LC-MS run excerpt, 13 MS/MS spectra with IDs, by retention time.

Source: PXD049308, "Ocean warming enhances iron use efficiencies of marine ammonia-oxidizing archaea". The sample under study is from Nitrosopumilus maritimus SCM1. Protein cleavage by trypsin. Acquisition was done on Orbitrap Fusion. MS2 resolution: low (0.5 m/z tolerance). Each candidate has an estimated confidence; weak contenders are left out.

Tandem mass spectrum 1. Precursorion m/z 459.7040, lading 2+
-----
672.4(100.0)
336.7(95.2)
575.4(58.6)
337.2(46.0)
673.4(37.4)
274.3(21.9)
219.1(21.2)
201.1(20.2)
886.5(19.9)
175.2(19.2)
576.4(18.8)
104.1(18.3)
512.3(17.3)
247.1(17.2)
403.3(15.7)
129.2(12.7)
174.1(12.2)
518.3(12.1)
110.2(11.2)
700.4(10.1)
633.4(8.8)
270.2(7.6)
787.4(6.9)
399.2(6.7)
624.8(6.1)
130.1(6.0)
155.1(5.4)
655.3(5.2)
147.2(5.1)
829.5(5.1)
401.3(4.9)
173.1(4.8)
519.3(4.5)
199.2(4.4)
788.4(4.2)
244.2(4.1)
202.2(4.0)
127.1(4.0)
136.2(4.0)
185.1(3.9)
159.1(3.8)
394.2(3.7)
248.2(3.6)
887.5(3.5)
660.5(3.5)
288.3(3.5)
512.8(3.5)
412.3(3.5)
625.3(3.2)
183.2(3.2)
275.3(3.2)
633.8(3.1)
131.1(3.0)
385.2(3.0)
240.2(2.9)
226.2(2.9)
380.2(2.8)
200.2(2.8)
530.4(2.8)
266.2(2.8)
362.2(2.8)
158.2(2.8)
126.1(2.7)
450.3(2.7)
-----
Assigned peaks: {"175.2": "y1", "274.3": "y2", "403.3": "y3", "518.3": "y4", "575.4": "y5", "672.4": "y6", "336.7": "y6^2+", "787.4": "y7", "394.2": "y7^2+", "247.1": "b2", "401.3": "b4", "158.2": "y1-17", "655.3": "y6-17", "219.1": "a2", "519.3": "y4 iso1", "576.4": "y5 iso1", "673.4": "y6 iso1", "788.4": "y7 iso1"}
Putative peptide: MDPGDEVR
Posterior probability: 0.99
Backbone bonds with an ion: 7 of 7

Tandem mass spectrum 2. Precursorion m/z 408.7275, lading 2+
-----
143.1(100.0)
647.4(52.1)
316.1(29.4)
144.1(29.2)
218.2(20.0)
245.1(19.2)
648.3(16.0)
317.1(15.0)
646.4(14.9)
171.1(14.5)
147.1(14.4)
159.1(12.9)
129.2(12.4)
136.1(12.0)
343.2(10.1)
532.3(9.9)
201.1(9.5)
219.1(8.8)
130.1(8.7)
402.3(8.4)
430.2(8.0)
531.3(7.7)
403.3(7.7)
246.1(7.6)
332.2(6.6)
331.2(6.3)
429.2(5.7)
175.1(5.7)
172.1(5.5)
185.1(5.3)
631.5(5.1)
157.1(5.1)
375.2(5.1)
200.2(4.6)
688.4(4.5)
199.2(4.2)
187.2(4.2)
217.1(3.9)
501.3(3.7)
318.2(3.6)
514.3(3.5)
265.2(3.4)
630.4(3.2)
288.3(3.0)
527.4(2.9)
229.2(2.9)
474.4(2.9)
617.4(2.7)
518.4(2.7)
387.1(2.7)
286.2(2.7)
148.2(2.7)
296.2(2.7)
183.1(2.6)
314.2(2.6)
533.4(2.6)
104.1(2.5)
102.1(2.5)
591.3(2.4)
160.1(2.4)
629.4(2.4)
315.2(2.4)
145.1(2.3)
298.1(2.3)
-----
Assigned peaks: {"147.1": "y1", "218.2": "y2", "331.2": "y3", "402.3": "y4", "531.3": "y5", "646.4": "y6", "171.1": "b2", "286.2": "b3", "129.2": "y1-18", "200.2": "y2-18", "201.1": "y2-17", "314.2": "y3-17", "514.3": "y5-17", "629.4": "y6-17", "143.1": "a2"}
Putative peptide: GLDEALAK
Posterior probability: 0.99
Backbone bonds with an ion: 6 of 7

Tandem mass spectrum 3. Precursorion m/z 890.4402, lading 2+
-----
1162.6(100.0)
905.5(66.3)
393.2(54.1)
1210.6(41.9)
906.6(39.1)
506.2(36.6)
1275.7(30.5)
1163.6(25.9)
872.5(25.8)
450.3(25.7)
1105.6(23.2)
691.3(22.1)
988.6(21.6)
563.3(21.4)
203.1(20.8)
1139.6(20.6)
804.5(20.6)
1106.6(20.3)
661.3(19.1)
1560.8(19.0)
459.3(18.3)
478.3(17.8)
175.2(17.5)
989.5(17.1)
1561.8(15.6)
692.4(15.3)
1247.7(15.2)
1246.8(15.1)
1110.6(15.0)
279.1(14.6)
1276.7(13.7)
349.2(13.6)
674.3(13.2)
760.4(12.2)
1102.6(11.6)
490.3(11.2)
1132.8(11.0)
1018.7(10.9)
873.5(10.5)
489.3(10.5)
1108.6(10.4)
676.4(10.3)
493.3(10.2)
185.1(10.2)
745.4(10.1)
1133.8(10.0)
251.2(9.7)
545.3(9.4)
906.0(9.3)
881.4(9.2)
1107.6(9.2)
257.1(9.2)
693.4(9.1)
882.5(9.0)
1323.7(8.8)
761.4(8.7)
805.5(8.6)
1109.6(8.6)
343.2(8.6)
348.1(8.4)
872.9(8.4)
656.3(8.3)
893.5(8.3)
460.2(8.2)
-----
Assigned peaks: {"349.2": "y3", "450.3": "y4", "563.3": "y5", "691.3": "y6", "804.5": "y7", "905.5": "y8", "1018.7": "y9", "1132.8": "y10", "1246.8": "y11", "203.1": "b2", "545.3": "y5-18", "674.3": "y6-17", "185.1": "b2-18", "745.4": "b7-17", "175.2": "a2", "506.2": "a5", "881.4": "p-18^2+", "805.5": "y7 iso1", "1133.8": "y10 iso1"}
Putative peptide: TTSDENNITIQLTSDK
Posterior probability: 0.99
Backbone bonds with an ion: 10 of 15

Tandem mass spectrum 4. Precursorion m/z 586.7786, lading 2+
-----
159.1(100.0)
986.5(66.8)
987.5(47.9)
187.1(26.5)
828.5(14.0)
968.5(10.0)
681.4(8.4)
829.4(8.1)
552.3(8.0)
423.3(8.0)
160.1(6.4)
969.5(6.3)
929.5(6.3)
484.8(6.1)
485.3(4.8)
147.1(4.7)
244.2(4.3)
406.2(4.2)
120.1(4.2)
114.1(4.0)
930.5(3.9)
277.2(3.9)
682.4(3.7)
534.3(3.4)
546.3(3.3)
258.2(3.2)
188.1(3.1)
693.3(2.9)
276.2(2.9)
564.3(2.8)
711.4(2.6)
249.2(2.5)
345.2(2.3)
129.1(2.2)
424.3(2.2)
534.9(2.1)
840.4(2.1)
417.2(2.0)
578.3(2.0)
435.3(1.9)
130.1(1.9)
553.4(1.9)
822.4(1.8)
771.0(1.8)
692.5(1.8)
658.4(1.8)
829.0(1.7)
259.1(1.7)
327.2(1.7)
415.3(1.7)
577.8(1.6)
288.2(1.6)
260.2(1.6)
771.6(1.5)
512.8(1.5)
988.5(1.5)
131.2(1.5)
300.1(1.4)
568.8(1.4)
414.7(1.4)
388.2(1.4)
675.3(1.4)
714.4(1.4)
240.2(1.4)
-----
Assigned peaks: {"147.1": "y1", "276.2": "y2", "423.3": "y3", "552.3": "y4", "681.4": "y5", "828.5": "y6", "929.5": "y7", "986.5": "y8", "187.1": "b2", "244.2": "b3", "345.2": "b4", "129.1": "y1-18", "258.2": "y2-18", "406.2": "y3-17", "968.5": "y8-18", "159.1": "a2", "120.1": "immonium F", "424.3": "y3 iso1", "553.4": "y4 iso1", "682.4": "y5 iso1", "930.5": "y7 iso1", "987.5": "y8 iso1"}
Putative peptide: SVGTFEEFEK
Posterior probability: 0.99
Backbone bonds with an ion: 8 of 9

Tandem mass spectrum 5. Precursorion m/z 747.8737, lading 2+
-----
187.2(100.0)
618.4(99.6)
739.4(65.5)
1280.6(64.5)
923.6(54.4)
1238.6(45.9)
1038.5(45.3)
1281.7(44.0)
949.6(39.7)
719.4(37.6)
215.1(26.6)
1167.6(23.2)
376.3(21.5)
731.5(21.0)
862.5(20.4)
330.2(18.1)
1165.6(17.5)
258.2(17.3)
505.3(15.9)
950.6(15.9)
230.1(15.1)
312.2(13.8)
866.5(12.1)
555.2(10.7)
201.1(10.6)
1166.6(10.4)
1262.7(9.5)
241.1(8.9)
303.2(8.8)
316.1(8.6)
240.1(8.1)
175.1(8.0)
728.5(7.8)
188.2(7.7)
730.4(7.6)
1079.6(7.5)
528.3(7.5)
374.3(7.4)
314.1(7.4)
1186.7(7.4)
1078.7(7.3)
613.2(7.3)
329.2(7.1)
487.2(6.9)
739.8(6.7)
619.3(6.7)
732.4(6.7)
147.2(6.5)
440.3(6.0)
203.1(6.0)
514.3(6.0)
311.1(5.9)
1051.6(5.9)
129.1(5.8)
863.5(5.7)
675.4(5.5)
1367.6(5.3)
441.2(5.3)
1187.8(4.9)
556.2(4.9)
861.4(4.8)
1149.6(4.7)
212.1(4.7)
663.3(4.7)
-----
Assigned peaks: {"147.2": "y1", "376.3": "y3", "505.3": "y4", "618.4": "y5", "731.5": "y6", "862.5": "y7", "949.6": "y8", "1078.7": "y9", "1165.6": "y10", "1280.6": "y11", "215.1": "b2", "330.2": "b3", "129.1": "y1-18", "258.2": "y2-17", "487.2": "y4-18", "1262.7": "y11-18", "312.2": "b3-18", "528.3": "b5-18", "187.2": "a2", "619.3": "y5 iso1", "732.4": "y6 iso1", "863.5": "y7 iso1", "950.6": "y8 iso1", "1166.6": "y10 iso1", "1281.7": "y11 iso1"}
Putative peptide: TLDSESMILETQK
Posterior probability: 0.99
Backbone bonds with an ion: 10 of 12

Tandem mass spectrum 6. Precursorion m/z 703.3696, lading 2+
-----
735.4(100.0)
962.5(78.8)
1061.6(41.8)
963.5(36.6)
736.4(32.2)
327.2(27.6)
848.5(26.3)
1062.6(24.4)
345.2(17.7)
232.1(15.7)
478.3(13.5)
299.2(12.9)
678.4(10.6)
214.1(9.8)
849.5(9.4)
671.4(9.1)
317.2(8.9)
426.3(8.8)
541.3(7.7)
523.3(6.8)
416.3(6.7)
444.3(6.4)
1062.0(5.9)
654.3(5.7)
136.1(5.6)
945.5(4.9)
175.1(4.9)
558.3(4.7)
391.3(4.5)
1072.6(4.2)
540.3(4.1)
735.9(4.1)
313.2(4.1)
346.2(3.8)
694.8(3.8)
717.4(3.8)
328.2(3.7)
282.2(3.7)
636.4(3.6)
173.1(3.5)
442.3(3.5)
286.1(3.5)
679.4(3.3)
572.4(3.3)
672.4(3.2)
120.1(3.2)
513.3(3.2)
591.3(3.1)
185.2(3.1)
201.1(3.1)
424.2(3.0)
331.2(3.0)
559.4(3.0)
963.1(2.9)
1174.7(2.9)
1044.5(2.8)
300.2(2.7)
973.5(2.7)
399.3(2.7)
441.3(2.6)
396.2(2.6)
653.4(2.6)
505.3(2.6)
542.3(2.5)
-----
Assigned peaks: {"175.1": "y1", "391.3": "y3", "478.3": "y4", "591.3": "y5", "678.4": "y6", "735.4": "y7", "848.5": "y8", "962.5": "y9", "1061.6": "y10", "1174.7": "y11", "232.1": "b3", "345.2": "b4", "444.3": "b5", "558.3": "b6", "671.4": "b7", "286.1": "y2-18", "717.4": "y7-18", "945.5": "y9-17", "1044.5": "y10-17", "214.1": "b3-18", "327.2": "b4-18", "426.3": "b5-18", "540.3": "b6-18", "541.3": "b6-17", "653.4": "b7-18", "654.3": "b7-17", "317.2": "a4", "416.3": "a5", "542.3": "b6-17 iso1", "672.4": "b7 iso1", "679.4": "y6 iso1", "849.5": "y8 iso1"}
Putative peptide: SGSIVNIGSISSER
Posterior probability: 0.99
Backbone bonds with an ion: 10 of 13

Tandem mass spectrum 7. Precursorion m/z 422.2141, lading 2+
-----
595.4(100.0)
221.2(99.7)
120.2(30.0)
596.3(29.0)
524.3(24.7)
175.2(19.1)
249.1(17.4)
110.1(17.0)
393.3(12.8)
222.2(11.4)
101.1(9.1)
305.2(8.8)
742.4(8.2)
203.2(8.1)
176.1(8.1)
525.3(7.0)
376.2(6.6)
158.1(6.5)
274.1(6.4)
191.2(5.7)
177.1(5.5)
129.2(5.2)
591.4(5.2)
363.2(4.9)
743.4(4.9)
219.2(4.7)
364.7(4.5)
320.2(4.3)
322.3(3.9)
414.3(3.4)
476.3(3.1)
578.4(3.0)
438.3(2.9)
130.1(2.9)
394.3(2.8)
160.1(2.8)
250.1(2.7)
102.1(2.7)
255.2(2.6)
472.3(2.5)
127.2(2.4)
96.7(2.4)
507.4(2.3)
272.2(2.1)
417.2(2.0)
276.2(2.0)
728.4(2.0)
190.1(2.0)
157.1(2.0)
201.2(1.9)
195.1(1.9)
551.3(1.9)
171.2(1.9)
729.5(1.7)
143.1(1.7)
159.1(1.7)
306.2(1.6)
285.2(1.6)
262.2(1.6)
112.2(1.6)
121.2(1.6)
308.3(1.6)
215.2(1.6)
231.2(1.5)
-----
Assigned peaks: {"175.2": "y1", "322.3": "y2", "393.3": "y3", "524.3": "y4", "595.4": "y5", "742.4": "y6", "249.1": "b2", "320.2": "b3", "158.1": "y1-17", "305.2": "y2-17", "376.2": "y3-17", "507.4": "y4-17", "578.4": "y5-17", "221.2": "a2", "120.2": "immonium F", "394.3": "y3 iso1", "525.3": "y4 iso1", "596.3": "y5 iso1", "743.4": "y6 iso1"}
Putative peptide: TFAMAFR
Posterior probability: 0.99
Backbone bonds with an ion: 6 of 6

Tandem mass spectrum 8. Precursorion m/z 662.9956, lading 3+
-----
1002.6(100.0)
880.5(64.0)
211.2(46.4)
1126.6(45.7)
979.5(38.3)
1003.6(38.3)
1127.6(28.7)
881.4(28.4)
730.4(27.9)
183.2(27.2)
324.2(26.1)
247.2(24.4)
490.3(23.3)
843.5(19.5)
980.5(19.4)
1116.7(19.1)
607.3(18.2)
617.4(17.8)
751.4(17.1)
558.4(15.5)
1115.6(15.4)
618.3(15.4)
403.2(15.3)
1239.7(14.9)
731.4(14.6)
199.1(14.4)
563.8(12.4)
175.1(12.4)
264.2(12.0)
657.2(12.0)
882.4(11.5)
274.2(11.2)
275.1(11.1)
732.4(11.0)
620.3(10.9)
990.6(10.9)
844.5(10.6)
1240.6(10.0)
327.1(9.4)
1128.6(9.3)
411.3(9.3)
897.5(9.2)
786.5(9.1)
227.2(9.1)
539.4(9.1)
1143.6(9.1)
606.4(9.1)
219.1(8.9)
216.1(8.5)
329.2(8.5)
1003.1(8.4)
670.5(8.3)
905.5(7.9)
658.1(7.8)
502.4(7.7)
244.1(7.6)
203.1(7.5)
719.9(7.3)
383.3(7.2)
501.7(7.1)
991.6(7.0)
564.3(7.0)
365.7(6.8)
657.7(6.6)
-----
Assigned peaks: {"175.1": "y1", "274.2": "y2", "411.3": "y3", "539.4": "y4", "897.5": "y7", "1143.6": "y9", "403.2": "b3", "490.3": "b4", "751.4": "y6-17", "880.5": "y7-17", "979.5": "y8-17", "1126.6": "y9-17", "247.2": "a2", "657.2": "p-18^3+", "881.4": "y7-17 iso1", "980.5": "y8-17 iso1", "1127.6": "y9-17 iso1"}
Putative peptide: (pyro)-QYQSQLLFVENDQHVR
Posterior probability: 0.99
Backbone bonds with an ion: 8 of 15

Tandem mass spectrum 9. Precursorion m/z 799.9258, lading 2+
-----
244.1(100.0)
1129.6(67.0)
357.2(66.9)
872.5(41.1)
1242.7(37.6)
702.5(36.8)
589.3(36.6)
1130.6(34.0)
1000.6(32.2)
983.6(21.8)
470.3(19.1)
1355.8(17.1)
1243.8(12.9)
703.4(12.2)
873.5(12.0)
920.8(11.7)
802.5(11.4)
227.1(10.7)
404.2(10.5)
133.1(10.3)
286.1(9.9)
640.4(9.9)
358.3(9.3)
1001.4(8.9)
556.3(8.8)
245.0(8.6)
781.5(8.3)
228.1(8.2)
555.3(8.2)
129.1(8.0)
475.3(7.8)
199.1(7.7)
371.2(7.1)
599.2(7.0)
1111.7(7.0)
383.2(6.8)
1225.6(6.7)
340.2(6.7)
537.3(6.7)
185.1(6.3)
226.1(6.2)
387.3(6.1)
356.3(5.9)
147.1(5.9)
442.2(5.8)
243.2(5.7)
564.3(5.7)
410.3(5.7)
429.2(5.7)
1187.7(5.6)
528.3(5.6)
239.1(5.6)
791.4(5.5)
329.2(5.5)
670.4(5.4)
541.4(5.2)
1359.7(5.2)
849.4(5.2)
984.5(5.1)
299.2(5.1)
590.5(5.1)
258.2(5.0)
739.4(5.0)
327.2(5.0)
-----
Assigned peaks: {"147.1": "y1", "404.2": "y3", "475.3": "y4", "589.3": "y5", "702.5": "y6", "872.5": "y8", "1000.6": "y9", "1129.6": "y10", "1242.7": "y11", "1355.8": "y12", "244.1": "b2", "357.2": "b3", "470.3": "b4", "599.2": "b5", "129.1": "y1-18", "258.2": "y2-18", "387.3": "y3-17", "983.6": "y9-17", "1111.7": "y10-18", "556.3": "y10-18^2+", "1225.6": "y11-17", "226.1": "b2-18", "227.1": "b2-17", "340.2": "b3-17", "781.5": "b7-17", "329.2": "a3", "442.2": "a4", "358.3": "b3 iso1", "590.5": "y5 iso1", "703.4": "y6 iso1", "873.5": "y8 iso1", "984.5": "y9-17 iso1", "1130.6": "y10 iso1", "1243.8": "y11 iso1"}
Putative peptide: DQLLEQAVINAQEK
Posterior probability: 0.99
Backbone bonds with an ion: 10 of 13

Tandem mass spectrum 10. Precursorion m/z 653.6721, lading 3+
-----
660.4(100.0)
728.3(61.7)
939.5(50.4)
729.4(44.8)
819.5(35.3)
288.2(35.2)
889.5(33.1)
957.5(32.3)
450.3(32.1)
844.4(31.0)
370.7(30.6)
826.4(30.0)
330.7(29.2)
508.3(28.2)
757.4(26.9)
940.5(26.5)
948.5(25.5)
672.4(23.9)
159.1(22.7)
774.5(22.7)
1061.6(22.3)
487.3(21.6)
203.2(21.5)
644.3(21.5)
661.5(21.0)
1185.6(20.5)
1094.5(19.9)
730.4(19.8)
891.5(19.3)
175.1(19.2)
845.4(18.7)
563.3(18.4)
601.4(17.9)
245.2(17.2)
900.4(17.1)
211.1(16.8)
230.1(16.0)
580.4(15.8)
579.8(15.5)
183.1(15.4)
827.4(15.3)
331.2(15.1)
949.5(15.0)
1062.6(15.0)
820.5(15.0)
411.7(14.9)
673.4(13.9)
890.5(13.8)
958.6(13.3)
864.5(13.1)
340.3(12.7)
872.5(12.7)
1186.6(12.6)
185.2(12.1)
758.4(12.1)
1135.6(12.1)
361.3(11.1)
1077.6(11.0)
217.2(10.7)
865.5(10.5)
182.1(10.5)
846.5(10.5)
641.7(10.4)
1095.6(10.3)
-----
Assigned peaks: {"175.1": "y1", "450.3": "y3", "563.3": "y4", "660.4": "y5", "330.7": "y5^2+", "774.5": "y6", "889.5": "y7", "644.3": "b5", "757.4": "b6", "844.4": "b7", "957.5": "b8", "1185.6": "b10", "872.5": "y7-17", "245.2": "b2-18", "826.4": "b7-18", "939.5": "b8-18", "487.3": "a4", "661.5": "y5 iso1", "758.4": "b6 iso1", "827.4": "b7-18 iso1", "845.4": "b7 iso1", "890.5": "y7 iso1", "940.5": "b8-18 iso1", "958.6": "b8 iso1", "1186.6": "b10 iso1"}
Putative peptide: VYDHELSIIDNPIFQR
Posterior probability: 0.99
Backbone bonds with an ion: 10 of 15

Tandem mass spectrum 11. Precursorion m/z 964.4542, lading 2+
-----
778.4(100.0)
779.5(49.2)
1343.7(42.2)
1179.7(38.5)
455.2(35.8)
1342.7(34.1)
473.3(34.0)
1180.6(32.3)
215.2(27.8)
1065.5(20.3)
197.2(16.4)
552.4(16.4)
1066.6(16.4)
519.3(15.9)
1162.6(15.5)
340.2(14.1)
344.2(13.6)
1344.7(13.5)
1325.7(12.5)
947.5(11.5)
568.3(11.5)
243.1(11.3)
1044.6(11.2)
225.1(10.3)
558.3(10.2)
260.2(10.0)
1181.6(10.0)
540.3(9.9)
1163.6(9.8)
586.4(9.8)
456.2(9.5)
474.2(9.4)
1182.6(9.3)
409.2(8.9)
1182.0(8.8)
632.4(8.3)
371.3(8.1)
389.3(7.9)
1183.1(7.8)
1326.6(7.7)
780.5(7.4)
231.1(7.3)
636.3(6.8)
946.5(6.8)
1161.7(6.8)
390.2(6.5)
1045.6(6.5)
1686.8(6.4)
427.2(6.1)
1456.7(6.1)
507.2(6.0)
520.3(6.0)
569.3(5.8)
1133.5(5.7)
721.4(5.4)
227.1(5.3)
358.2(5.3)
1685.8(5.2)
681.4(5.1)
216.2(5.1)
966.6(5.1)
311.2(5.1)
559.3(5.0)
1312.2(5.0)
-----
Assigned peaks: {"260.2": "y2", "389.3": "y3", "552.4": "y4", "681.4": "y5", "778.4": "y6", "1065.5": "y8", "1179.7": "y9", "1342.7": "y10", "1685.8": "y13", "243.1": "b2", "358.2": "b3", "473.3": "b4", "586.4": "b5", "371.3": "y3-18", "1161.7": "y9-18", "1162.6": "y9-17", "1325.7": "y10-17", "225.1": "b2-18", "340.2": "b3-18", "455.2": "b4-18", "568.3": "b5-18", "1133.5": "b9-17", "215.2": "a2", "558.3": "a5", "721.4": "a6", "947.5": "y7-17 or b8-17", "456.2": "b4-18 iso1", "474.2": "b4 iso1", "779.5": "y6 iso1", "1066.6": "y8 iso1", "1163.6": "y9-17 iso1", "1180.6": "y9 iso1", "1326.6": "y10-17 iso1", "1686.8": "y13 iso1"}
Putative peptide: EIDDLYNTWPEYELK
Posterior probability: 0.99
Backbone bonds with an ion: 11 of 14

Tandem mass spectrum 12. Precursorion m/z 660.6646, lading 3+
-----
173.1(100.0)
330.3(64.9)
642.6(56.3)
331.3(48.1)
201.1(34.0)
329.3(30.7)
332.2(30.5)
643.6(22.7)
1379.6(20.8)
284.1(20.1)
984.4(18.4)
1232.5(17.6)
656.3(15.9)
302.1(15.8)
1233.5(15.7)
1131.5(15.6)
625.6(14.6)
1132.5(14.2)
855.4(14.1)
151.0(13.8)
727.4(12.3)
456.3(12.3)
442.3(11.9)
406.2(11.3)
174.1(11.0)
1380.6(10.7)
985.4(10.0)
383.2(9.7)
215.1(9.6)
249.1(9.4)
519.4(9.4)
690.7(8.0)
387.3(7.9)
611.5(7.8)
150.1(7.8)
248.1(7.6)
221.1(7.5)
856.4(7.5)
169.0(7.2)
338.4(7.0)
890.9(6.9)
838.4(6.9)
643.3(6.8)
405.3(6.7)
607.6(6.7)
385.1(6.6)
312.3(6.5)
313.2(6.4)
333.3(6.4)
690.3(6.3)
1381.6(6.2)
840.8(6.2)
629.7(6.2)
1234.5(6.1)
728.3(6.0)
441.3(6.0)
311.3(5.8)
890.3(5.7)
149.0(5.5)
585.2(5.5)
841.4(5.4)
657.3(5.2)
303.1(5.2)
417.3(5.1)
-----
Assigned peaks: {"248.1": "y2", "385.1": "y3", "456.3": "y4", "585.2": "y5", "656.3": "y6", "727.4": "y7", "855.4": "y8", "984.4": "y9", "1131.5": "y10", "1232.5": "y11", "1379.6": "y12", "690.7": "y12^2+", "840.8": "y15^2+", "890.9": "y16^2+", "201.1": "b2", "838.4": "y8-17", "173.1": "a2", "657.3": "y6 iso1", "728.3": "y7 iso1", "856.4": "y8 iso1", "985.4": "y9 iso1", "1132.5": "y10 iso1", "1233.5": "y11 iso1", "1380.6": "y12 iso1"}
Putative peptide: SIVDSVFTFEQAAEAHTK
Posterior probability: 0.99
Backbone bonds with an ion: 13 of 17

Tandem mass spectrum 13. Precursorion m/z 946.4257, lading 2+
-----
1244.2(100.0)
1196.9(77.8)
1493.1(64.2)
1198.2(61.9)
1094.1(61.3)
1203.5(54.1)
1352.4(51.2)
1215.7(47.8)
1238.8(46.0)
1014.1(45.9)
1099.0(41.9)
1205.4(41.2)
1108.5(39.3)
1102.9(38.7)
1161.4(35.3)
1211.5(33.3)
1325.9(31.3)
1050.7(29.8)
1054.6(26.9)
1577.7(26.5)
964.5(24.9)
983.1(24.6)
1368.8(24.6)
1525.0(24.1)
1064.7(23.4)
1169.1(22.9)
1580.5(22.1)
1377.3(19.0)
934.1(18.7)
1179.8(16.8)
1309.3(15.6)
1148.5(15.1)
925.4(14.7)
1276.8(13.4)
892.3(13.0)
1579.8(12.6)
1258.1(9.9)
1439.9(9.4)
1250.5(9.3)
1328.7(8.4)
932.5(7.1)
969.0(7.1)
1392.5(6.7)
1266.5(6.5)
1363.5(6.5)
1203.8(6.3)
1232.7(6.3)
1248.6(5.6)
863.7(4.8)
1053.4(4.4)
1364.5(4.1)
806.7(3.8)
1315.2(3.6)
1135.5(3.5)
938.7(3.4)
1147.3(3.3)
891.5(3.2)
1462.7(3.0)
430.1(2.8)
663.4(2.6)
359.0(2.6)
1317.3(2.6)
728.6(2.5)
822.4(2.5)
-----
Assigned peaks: {"728.6": "y6", "891.5": "y7", "1248.6": "y10", "1363.5": "y11", "1462.7": "y12", "359.0": "b3", "430.1": "b4", "822.4": "y14-18^2+", "1147.3": "b10-17", "1203.5": "b11-18", "1364.5": "y11 iso1"}
Putative peptide: MVQAVDGNWYGYFADR
Posterior probability: 0.90
Backbone bonds with an ion: 6 of 15